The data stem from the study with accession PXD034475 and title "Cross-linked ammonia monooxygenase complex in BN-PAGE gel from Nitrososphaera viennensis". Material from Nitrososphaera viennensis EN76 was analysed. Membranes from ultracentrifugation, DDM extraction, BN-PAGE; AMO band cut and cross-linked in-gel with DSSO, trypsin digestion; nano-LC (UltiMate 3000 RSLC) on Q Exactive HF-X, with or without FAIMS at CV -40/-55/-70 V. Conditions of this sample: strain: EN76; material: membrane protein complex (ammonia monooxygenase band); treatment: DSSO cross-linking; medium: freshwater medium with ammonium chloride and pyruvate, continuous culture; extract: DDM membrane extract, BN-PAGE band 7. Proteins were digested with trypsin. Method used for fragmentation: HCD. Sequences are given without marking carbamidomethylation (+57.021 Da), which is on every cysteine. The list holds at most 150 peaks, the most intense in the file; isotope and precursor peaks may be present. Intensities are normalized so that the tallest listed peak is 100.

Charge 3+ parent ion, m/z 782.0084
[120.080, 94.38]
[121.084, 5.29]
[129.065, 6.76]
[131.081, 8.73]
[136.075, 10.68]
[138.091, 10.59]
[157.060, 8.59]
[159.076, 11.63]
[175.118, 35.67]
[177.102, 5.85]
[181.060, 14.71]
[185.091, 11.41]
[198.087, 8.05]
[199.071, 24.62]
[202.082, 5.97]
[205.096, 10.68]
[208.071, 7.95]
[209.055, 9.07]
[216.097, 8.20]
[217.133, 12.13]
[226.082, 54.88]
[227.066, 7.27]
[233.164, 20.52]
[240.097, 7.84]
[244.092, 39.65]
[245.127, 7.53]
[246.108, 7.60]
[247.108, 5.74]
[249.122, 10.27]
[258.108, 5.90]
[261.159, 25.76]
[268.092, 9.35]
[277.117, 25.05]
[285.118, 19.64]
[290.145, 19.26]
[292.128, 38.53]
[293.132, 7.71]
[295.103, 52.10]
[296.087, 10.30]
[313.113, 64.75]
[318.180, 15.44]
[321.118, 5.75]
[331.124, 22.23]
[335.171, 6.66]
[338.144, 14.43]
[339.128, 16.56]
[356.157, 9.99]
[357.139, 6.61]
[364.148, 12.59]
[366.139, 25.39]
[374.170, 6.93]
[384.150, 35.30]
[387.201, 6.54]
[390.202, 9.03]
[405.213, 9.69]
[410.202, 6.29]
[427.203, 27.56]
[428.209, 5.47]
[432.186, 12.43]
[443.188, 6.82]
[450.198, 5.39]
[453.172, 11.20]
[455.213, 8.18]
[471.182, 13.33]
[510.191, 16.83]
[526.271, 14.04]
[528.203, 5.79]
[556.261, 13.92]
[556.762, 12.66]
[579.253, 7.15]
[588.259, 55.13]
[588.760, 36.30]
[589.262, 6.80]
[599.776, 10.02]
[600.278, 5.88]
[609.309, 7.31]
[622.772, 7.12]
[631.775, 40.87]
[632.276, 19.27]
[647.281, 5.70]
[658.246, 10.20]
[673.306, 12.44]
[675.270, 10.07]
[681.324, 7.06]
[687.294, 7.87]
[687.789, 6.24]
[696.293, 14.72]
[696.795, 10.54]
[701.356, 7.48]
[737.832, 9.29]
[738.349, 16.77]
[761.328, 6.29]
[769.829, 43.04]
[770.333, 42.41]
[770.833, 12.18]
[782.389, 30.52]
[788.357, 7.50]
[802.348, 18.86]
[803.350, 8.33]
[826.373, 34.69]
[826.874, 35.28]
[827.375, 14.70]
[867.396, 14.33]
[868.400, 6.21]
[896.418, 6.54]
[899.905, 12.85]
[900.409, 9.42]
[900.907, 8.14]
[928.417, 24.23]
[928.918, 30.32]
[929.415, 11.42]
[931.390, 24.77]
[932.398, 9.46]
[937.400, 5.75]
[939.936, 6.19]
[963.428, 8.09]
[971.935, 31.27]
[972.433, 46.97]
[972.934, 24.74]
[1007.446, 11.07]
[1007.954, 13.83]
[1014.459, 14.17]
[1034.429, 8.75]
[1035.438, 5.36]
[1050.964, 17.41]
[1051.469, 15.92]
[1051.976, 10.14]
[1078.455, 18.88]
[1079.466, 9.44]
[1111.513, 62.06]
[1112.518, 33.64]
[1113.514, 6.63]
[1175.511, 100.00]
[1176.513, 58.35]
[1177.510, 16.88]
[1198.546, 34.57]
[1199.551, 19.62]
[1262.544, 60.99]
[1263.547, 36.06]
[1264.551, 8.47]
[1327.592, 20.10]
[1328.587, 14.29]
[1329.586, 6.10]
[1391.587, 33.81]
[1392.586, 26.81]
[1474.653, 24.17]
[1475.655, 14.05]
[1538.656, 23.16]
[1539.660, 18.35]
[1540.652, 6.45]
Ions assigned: 175.118 y1 +R, 290.145 y2 +D, 427.203 y3 +H, 526.271 y4 +V, 673.306 y5 +M(ox), 802.348 y6 +E, 931.390 y7 +E, 1078.455 y8 +F, 1175.511 y9 +P, 588.259 y9++, 1262.544 y10 +S, 631.775 y10++, 1391.587 y11 +E, 696.293 y11++, 1538.656 y12 +F, 769.829 y12++, 826.373 y13++ +L, 899.905 y14++ +F, 928.417 y15++ +G, 971.935 y16++ +S, 1007.446 y17++ +A, 1050.964 y18++ +S, 244.092 b2 +EN, 331.124 b3 +S, 609.309 y5-CH4SO, 738.349 y6-CH4SO, 867.396 y7-CH4SO, 1014.459 y8-CH4SO, 1111.513 y9-CH4SO, 556.261 y9-CH4SO++, 579.253 y9-H2O++, 1198.546 y10-CH4SO, 599.776 y10-CH4SO++, 622.772 y10-H2O++, 1327.592 y11-CH4SO, 687.294 y11-H2O++, 1474.653 y12-CH4SO, 737.832 y12-CH4SO++, 896.418 y15-CH4SO++, 939.936 y16-CH4SO++, 963.428 y16-NH3++, 226.082 b2-H2O, 227.066 b2-NH3, 313.113 b3-H2O, 384.150 b4-H2O, 471.182 b5-H2O, 528.203 b6-H2O, 675.270 b7-H2O, 788.357 b8-H2O, 216.097 a2, 131.081 internal SA-CO, 159.076 internal SA, 177.102 internal GF-CO, 185.091 internal SP, 202.082 internal NS, 205.096 internal GF, 217.133 internal PF-CO, 233.164 internal FL-CO, 245.127 internal PF, 246.108 internal SAS, 249.122 internal FE-CO, 261.159 internal FL, 277.117 internal FE, 292.128 internal SGF, 318.180 internal GFL, 356.157 internal PFE-H2O, 364.148 internal FES, 374.170 internal PFE, 390.202 internal LFE, 405.213 internal SGFL, 120.080 F immonium, 121.084 F immonium iso1, 293.132 internal SGF iso1, 428.209 y3 iso1, 556.762 y9-CH4SO++ iso1, 588.760 y9++ iso1, 589.262 y9++ iso2, 600.278 y10-CH4SO++ iso1, 632.276 y10++ iso1, 687.789 y11-H2O++ iso1, 696.795 y11++ iso1, 770.333 y12++ iso1, 770.833 y12++ iso2, 803.350 y6 iso1, 826.874 y13++ iso1, 827.375 y13++ iso2, 868.400 y7-CH4SO iso1, 900.409 y14++ iso1, 900.907 y14++ iso2, 928.918 y15++ iso1, 929.415 y15++ iso2, 932.398 y7 iso1, 972.433 y16++ iso1, 972.934 y16++ iso2, 1007.954 y17++ iso1, 1051.469 y18++ iso1, 1051.976 y18++ iso2, 1079.466 y8 iso1, 1112.518 y9-CH4SO iso1, 1113.514 y9-CH4SO iso2, 1176.513 y9 iso1, 1177.510 y9 iso2, 1199.551 y10-CH4SO iso1, 1263.547 y10 iso1, 1264.551 y10 iso2, 1328.587 y11-CH4SO iso1, 1329.586 y11-CH4SO iso2, 1392.586 y11 iso1, 1475.655 y12-CH4SO iso1, 1539.660 y12 iso1, 1540.652 y12 iso2
Candidate: ENSASGFLFESPFEEM(ox)VHDR
ID confidence: 99%
Mods: oxidation on M16; Chemical formula: C102H146N26O36S; Precursor error: -3.4 ppm; Matched intensity: 83%; Cleavages seen: 18 of 19; Protein: Putative superfamily I DNA and RNA helicase (NVIE_009130, A0A060HHV4); Taxon: Nitrososphaera viennensis; Precursor neutral mass: 2343.003 Da; Stretches of unproven order: E1-N2